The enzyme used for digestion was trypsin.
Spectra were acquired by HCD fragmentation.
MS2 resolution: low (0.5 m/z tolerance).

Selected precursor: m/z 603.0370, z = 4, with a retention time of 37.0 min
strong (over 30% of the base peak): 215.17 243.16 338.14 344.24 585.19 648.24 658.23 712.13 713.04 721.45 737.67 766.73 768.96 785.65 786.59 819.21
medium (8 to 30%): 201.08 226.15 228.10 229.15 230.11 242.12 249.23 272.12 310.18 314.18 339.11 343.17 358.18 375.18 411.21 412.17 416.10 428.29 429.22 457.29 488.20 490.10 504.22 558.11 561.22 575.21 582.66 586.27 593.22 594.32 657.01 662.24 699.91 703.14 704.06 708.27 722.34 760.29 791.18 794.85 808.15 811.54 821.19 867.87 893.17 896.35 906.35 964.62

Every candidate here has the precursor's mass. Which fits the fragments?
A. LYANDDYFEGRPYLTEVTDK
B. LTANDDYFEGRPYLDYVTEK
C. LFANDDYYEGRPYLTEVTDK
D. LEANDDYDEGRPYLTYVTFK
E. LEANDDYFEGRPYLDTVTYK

E, that is, LEANDDYFEGRPYLDTVTYK.

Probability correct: 99%
Ion assignments: 785.65 -> b13^2, 215.17 -> a2, 721.45 -> y12^2, 658.23 -> b6, 243.16 -> b2, 310.18 -> y2, 594.32 -> y5-NH3, 411.21 -> y3, 794.85 -> y13^2, 428.29 -> b4, 657.01 -> y11^2, 314.18 -> b3